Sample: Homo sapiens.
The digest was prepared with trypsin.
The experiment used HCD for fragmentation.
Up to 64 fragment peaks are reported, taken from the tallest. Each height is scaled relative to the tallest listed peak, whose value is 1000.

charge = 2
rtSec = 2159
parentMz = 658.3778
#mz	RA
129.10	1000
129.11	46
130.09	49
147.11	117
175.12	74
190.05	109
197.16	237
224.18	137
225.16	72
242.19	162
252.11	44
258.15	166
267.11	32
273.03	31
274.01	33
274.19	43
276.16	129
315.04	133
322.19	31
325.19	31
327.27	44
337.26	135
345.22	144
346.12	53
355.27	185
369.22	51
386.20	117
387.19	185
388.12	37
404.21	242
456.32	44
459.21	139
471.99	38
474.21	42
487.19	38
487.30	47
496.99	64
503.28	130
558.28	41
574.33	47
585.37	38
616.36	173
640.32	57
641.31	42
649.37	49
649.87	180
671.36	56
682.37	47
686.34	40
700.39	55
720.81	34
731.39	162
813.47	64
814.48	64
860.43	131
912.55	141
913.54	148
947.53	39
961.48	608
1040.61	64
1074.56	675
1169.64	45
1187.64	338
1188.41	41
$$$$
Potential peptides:
  KLITQ(deam)DLVQEK | 0.70
  KLLTQ(deam)DLVQEK | 0.25
Leucine and isoleucine cannot be told apart here.
Precursor neutral mass: 1314.741 Da
Fragment annotation for the leading candidate: 147.11 [y1], 276.16 [y2], 404.21 [y3], 503.28 [y4], 616.36 [y5], 731.39 [y6], 860.43 [y7], 961.48 [y8], 1074.56 [y9], 1187.64 [y10], 242.19 [b2], 355.27 [b3], 456.32 [b4], 585.37 [b5], 700.39 [b6], 813.47 [b7], 912.55 [b8], 1040.61 [b9], 1169.64 [b10], 129.10 [y1-18], 130.09 [y1-17], 258.15 [y2-18], 386.20 [y3-18], 387.19 [y3-17], 224.18 [b2-18], 225.16 [b2-17], 337.26 [b3-18], 682.37 [b6-18], 327.27 [a3], 649.37 [p-18(2+)], 649.87 [p-17(2+)], 346.12 [int(TQ(deam)D)], 459.21 [int(ITQ(deam)D)], 814.48 [b7 M+1]